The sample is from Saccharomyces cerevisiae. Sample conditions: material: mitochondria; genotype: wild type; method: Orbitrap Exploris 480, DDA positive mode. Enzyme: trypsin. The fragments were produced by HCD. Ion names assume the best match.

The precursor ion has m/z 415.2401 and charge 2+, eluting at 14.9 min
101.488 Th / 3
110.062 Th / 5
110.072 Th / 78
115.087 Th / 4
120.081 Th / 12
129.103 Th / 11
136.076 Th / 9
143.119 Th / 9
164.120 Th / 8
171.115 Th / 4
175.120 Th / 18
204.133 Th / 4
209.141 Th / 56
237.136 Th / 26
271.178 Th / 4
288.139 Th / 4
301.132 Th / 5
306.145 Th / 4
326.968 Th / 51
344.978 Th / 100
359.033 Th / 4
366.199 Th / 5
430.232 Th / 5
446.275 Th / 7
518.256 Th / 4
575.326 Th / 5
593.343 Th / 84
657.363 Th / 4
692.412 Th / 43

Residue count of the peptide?
Length: 7 residues.

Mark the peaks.
m/z 175.120: y1+
m/z 446.275: y4+
m/z 593.343: y5+
m/z 692.412: y6+
m/z 237.136: b2+
m/z 271.178: y2-NH3+
m/z 209.141: a2+
m/z 288.139: internal FSA-H2O
m/z 306.145: internal FSA
m/z 110.072: immonium H
m/z 120.081: immonium F

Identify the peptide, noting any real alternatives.
HVFSAIR - 98%

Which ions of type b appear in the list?
b2.

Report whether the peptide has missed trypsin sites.
There are none.

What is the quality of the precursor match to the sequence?
theoretical_mz=415.2376; error=+6.1 ppm.

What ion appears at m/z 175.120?
Peak at m/z 175.120, assigned y1+: the last residue (R), charge 1+.